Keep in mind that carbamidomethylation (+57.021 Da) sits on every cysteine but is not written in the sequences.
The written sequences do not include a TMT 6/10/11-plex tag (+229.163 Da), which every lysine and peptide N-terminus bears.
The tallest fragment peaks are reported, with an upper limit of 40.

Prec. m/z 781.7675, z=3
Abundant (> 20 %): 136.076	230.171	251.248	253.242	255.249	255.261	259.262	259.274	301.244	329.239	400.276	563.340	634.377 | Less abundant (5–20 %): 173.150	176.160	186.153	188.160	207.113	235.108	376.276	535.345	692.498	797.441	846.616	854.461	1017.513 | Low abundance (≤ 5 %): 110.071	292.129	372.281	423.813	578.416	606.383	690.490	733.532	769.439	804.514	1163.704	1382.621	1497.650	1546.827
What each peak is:
whole tag	230.171
Y immonium	136.076
b2+	400.276
b4+	634.377
b3+	563.340
a1+	301.244
b1+	329.239
y1+	376.276
b6+	854.461
y3+	846.616
b5+	797.441
a3+	535.345
y6+	1163.704
a4+	606.383
a2+	372.281
y3++	423.813
internal AYG	292.129
y2+	733.532
Potential peptides:
  VAYAYGYYSDDLKK, very strong, 99%
PTMs: only the fixed ones
Formula: C102[13C]12H170N19[15N]3O30
Error: +1.7 ppm
Matched intensity: 40%
Cleavages seen: 10 of 13
Order not fixed by the main ion series: S9-D11

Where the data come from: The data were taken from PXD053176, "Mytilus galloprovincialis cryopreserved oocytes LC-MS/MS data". organism=Mytilus galloprovincialis. The sample: material: oocytes; multiplexed conditions: seawater control, DMSO 1.5 M, ethylene glycol 1.5 M, each cryoprotectant with flash freezing or monitored slow freezing; fraction: 6. Proteins were proteolysed with trypsin. These spectra were measured on LTQ Orbitrap Elite.